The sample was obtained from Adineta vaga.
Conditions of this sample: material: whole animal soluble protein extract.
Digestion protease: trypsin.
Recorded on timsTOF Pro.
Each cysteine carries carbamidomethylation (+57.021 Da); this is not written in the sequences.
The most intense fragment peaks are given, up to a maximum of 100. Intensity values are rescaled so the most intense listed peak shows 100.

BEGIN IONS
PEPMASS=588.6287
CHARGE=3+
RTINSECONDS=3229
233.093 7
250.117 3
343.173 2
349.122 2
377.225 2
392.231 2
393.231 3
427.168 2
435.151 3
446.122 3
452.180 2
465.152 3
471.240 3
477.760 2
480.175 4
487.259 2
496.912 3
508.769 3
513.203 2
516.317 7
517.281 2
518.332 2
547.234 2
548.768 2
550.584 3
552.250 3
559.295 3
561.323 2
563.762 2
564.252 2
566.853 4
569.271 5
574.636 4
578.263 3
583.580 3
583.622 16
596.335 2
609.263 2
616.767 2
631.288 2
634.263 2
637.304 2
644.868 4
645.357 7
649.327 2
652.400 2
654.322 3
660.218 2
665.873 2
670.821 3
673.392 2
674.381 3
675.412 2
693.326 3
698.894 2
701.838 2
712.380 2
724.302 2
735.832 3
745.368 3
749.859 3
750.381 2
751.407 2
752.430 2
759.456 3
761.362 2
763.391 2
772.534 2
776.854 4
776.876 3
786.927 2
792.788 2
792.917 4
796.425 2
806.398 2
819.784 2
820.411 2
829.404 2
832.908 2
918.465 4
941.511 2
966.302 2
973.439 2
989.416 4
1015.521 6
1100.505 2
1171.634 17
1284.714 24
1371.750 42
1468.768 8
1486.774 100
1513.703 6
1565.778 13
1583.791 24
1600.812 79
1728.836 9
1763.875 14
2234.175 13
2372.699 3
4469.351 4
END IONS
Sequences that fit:
1. YNDSLRPCLEEIVR | 99%
PTMs: only the fixed ones; Theoretical neutral mass: 1762.8672 Da; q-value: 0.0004
Peak identities:
516.32,y4
645.36,y5
918.47,y7
1015.52,y8
1171.63,y9
1284.71,y10
1371.75,y11
1486.77,y12
1600.81,y13
480.18,b4
1468.77,y12-H2O
1583.79,y13-NH3
989.42,b8-NH3
250.12,a2
452.18,a4
1763.88,precursor